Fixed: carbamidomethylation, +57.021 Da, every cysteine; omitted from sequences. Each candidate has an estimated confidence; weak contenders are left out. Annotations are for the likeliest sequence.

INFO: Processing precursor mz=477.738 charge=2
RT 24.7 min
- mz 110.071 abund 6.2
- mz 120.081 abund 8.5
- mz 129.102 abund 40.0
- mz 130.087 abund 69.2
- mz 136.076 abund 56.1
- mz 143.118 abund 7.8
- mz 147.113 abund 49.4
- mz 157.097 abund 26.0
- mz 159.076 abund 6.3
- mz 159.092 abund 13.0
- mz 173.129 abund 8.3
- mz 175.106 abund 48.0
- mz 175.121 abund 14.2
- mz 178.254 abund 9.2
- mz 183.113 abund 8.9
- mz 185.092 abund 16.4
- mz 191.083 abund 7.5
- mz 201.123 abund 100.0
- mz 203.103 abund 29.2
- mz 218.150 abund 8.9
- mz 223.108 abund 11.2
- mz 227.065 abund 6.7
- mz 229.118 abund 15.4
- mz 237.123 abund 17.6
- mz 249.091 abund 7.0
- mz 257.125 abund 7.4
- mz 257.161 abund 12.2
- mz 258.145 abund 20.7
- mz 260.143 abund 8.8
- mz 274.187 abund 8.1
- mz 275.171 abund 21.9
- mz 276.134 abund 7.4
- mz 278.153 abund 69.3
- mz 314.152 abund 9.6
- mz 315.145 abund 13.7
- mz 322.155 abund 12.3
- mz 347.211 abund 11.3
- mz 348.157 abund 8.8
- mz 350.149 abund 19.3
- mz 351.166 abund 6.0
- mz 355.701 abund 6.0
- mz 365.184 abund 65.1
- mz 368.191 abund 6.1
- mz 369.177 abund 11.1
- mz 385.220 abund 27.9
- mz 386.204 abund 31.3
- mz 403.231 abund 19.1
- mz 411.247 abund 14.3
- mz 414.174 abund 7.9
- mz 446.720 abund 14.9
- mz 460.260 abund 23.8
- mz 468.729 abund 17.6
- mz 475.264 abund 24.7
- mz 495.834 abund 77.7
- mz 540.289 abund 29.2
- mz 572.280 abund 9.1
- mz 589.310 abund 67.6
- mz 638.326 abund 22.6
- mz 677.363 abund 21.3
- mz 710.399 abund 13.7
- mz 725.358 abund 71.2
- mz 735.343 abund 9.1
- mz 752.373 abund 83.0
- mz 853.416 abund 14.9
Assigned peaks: 147.113: y1 +K, 275.171: y2 +Q, 403.231: y3 +Q, 589.310: y4 +W, 752.373: y5 +Y, 853.416: y6 +T, 203.103: b2 +TT, 129.102: y1-H2O, 130.087: y1-NH3, 257.161: y2-H2O, 258.145: y2-NH3, 385.220: y3-H2O, 386.204: y3-NH3, 572.280: y4-NH3, 735.343: y5-NH3, 185.092: b2-H2O, 348.157: b3-H2O, 175.106: a2, 468.729: p-H2O^2, 136.076: Y immonium, 159.092: W immonium
Candidate peptides:
- TTYWQQK: confident, 99%
Modifications: none
Formula: C44H63N11O13
Backbone bonds with an ion: 6 of 6
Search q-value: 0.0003
Neutral mass: 953.461 Da
Stretches of unproven order: none

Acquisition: Organism: Moorella thermoacetica ATCC 39073. Recorded for this sample: strain: ATCC 39073. Cleavage enzyme: trypsin. Setup: Orbitrap Fusion Lumos, HCD.